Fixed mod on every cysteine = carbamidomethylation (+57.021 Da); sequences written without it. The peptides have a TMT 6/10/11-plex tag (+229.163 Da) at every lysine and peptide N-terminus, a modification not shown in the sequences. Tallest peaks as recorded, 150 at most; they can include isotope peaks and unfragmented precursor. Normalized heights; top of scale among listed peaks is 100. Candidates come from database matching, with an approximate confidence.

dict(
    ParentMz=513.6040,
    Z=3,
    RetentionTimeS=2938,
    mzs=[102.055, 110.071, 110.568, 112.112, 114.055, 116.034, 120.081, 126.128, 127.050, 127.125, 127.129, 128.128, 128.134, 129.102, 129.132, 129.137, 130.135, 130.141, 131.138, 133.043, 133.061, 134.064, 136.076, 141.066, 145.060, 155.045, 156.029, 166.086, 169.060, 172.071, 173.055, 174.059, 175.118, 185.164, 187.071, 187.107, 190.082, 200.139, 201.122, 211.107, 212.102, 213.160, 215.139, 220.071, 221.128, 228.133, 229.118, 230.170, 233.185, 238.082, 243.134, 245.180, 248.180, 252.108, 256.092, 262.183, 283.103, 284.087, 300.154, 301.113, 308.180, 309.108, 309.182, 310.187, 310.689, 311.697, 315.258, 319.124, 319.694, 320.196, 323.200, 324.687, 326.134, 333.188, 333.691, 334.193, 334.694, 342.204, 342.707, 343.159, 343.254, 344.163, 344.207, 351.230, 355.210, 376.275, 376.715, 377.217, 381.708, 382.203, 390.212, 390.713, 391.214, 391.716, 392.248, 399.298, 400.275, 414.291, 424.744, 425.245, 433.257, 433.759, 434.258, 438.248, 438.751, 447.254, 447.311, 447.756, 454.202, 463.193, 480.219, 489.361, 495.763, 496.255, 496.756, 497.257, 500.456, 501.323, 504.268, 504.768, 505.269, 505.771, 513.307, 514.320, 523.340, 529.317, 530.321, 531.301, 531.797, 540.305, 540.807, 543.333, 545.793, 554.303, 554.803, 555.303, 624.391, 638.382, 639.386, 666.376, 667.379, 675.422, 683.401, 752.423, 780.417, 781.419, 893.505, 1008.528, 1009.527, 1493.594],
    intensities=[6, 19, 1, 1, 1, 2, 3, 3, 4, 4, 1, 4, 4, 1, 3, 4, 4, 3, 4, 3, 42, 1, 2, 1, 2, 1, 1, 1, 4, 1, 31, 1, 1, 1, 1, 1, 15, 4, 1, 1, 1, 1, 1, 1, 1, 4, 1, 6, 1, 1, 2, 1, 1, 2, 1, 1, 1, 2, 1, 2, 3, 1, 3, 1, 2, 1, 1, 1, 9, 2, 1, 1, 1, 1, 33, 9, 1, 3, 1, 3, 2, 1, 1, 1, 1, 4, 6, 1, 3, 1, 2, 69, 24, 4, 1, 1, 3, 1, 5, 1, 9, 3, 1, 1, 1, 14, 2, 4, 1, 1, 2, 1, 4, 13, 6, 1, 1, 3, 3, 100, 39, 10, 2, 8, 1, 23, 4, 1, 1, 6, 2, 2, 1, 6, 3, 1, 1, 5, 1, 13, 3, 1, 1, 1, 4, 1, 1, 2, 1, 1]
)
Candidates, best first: {"LGEHNIDVLEGN": 0.99}
Molecular formula: C63[13C]4H108N17[15N]O23
Theoretical neutral mass: 1537.7939 Da
Explained intensity: 83%
Bond coverage: 11 of 11
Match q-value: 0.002
Protein's organism: Sus scrofa
Peptide ends: one end was not made by the enzyme
Fragment assignments:
* 504.768 = b7²⁺
* 390.713 = b5²⁺
* 133.061 = y1
* 505.269 = b7²⁺ M+1
* 333.691 = b4²⁺
* 173.055 = y2-NH3
* 391.214 = b5²⁺ M+1
* 529.317 = b3
* 110.071 = imm(H)
* 190.082 = y2
* 447.254 = b6²⁺
* 496.255 = b7-NH3²⁺
* 666.376 = b4
* 505.771 = b7²⁺ M+2
* 334.193 = b4²⁺ M+1
* 230.170 = tag ion
* 102.055 = imm(E)
* 554.303 = b8²⁺
* 496.756 = b7-NH3²⁺ M+1
* 638.382 = a4
* 130.135 = reporter
* 127.125 = reporter
* 129.137 = reporter
* 131.138 = reporter
* 780.417 = b5
* 495.763 = b7-H2O²⁺
* 128.134 = reporter
* 128.128 = reporter
* 391.716 = b5²⁺ M+2
* 530.321 = b3 M+1
* 447.756 = b6²⁺ M+1
* 200.139 = int NI-CO
* 228.133 = int NI
* 169.060 = int GE-H2O
* 554.803 = b8²⁺ M+1
* 343.159 = int NID
* 381.708 = b5-H2O²⁺
* 342.204 = int VLE
* 130.141 = reporter
* 129.132 = reporter
* 400.275 = b2
* 667.379 = b4 M+1
* 126.128 = reporter
* 501.323 = a3
* 1008.528 = b7
* 252.108 = int HN
* 301.113 = y3-H2O
* 116.034 = y1-NH3
* 343.254 = b1
* 243.134 = int LE
* 480.219 = int HNID
* 334.694 = b4²⁺ M+2
* 187.071 = int GE
* 1009.527 = b7 M+1
* 172.071 = y2-H2O
* 300.154 = int LEG
* 324.687 = b4-H2O²⁺
* 134.064 = y1 M+1
* 781.419 = b5 M+1
* 438.751 = b6-H2O²⁺ M+1
* 438.248 = b6-H2O²⁺
* 174.059 = y2-NH3 M+1
* 555.303 = b8²⁺ M+2
* 344.163 = int NID M+1
* 639.386 = a4 M+1
* 185.164 = int VL-CO
* 545.793 = b8-NH3²⁺
* 497.257 = b7-NH3²⁺ M+2
* 215.139 = int LE-CO
* 752.423 = a5
* 229.118 = int ID
* 315.258 = a1
* 382.203 = b5-NH3²⁺
* 893.505 = b6
* 319.124 = y3
* 213.160 = int VL
* 201.122 = int ID-CO
* 127.129 = reporter

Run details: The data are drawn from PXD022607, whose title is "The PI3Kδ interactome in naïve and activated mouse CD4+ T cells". Species of origin: Mus musculus. Conditions of this sample: material: CD4+ T cell blasts; extract: streptavidin affinity purification; mixed: p110δ-AviTag vs control pull-down, unstimulated vs TCR-stimulated. The digestion used trypsin. Spectra from Q Exactive Plus, fragmentation method HCD.